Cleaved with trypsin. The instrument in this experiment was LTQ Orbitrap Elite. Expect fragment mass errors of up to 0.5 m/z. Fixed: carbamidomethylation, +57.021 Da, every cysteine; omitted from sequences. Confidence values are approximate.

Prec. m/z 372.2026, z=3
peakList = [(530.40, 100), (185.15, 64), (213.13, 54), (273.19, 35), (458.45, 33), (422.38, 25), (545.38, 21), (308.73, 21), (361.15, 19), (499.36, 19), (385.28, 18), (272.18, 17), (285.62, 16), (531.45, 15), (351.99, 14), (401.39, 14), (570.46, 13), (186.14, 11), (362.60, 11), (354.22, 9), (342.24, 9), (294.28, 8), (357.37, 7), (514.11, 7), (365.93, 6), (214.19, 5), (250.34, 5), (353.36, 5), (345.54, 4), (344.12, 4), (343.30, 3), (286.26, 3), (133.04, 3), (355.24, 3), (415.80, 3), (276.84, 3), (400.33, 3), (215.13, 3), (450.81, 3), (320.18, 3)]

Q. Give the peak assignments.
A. 272.18 y2, 385.28 y3, 545.38 y4, 273.19 y4++, 308.73 y5++, 400.33 b3, 499.36 b4, 250.34 b4++, 570.46 b5, 285.62 b5++, 422.38 b7++

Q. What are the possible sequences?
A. RWGVACLPR
Certainty: 99%

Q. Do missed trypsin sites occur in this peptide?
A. Yes, 1; the enzyme did not cut after R1.